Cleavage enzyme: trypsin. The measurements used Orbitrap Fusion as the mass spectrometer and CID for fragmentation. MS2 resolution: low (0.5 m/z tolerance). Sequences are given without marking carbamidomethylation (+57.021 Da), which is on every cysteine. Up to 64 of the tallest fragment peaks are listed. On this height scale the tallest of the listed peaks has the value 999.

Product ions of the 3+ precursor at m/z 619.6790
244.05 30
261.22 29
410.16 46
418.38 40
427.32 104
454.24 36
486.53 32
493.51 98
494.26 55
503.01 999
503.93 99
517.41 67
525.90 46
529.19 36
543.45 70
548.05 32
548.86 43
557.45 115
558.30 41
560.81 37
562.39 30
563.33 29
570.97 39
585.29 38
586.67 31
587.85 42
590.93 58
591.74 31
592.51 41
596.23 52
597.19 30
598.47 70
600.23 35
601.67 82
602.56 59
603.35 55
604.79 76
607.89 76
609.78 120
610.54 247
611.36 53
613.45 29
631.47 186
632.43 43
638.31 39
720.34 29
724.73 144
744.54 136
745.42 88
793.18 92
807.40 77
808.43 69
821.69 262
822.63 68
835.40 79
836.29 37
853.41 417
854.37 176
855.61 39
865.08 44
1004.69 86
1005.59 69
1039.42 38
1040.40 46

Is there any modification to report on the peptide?
Modifications to report: none.

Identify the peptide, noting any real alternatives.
{"SKGHSLQDPYLNTLRK": "very strong"}

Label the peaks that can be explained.
  503.01 y8 2+
  853.41 b8
  821.69 y14 2+
  610.54 b6
  631.47 y5
  854.37 b8 iso1
  724.73 y12 2+
  744.54 y6
  557.45 b10 2+
  427.32 b8 2+
  793.18 y13 2+
  1004.69 y8
  1005.59 y8 iso1
  517.41 y4
  611.36 b6 iso1
  632.43 y5 iso1
  613.45 y5-H2O

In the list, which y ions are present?
y4, y5, y6, y8, y12, y13 and y14.

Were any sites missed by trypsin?
Total missed: 2 (after K2 and R15).